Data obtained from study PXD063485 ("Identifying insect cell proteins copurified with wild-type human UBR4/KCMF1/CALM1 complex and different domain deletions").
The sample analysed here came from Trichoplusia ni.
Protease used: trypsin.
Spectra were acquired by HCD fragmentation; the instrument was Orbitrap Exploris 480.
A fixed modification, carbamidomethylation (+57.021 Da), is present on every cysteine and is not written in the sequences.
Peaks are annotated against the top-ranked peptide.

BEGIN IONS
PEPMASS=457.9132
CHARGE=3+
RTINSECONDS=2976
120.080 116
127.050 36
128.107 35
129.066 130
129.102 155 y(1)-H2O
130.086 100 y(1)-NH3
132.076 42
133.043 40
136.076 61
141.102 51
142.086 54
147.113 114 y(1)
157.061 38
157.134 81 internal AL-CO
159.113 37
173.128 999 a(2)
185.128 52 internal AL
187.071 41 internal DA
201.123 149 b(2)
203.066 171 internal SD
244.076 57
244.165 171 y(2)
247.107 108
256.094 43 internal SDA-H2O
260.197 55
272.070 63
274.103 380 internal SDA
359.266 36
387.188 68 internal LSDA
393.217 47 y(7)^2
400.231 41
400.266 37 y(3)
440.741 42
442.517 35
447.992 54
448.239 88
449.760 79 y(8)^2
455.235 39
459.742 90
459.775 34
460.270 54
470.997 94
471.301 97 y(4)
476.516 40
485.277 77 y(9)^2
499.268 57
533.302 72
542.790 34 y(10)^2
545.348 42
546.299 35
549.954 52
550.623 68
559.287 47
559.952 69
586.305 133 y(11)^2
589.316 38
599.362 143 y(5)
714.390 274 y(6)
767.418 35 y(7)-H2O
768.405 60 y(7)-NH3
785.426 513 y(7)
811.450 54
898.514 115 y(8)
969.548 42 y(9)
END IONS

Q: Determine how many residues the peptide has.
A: Residue count: 13.

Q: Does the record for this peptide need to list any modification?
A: Nope.

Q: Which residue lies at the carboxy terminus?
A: Lysine, K.

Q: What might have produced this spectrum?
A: SLSDALADQARPK
Probability: 99%
Also possible: none in contention

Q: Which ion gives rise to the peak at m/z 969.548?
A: m/z 969.548 is labelled y(9), which refers to the last 9 residues (ALADQARPK), charge 1+.

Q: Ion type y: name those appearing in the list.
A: y1, y2, y3, y4, y5, y6, y7, y8, y9, y10 and y11.

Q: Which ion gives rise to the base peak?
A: m/z 173.128 corresponds to a(2), i.e. the first 2 residues (SL), charge 1+, minus CO.

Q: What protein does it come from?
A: Zinc finger RNA-binding protein isoform X1 (LOC113503285, A0A7E5WJM6), residues 566 to 578.